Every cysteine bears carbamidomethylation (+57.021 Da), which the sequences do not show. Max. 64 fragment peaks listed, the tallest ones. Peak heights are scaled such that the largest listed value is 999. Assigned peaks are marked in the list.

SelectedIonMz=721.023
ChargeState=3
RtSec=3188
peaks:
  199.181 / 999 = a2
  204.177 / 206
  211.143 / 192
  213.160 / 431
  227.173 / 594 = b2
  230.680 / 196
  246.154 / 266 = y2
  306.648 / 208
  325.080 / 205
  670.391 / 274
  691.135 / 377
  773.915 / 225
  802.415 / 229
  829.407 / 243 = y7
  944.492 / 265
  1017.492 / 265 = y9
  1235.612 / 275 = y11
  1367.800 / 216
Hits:
1. LLAAGEAYHAFSTPEEVEAR (0.90)
Modifications: none; Chemical formula: C96H145N25O32; Matched intensity: 47%; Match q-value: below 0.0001

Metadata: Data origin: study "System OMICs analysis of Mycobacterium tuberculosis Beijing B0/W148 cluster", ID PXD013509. The origin of the sample is Mycobacterium tuberculosis. Proteogenomic and multi-omics characterisation of Mycobacterium tuberculosis strain RUS_B0, a representative of the Beijing B0/W148 cluster, compared with reference strain H37Rv. Label-free proteomics of cultured cells was combined with genome and RNA-seq data to find expression differences, correct gene start sites and identify new genes; the H37Rv proteome came from a separate dataset. Recorded for this sample: material: cells; medium: Middlebrook 7H9 with OADC; extract: whole-cell lysate, in-gel trypsin digest. The peptides result from digestion with trypsin. Instrument for these spectra: Q Exactive.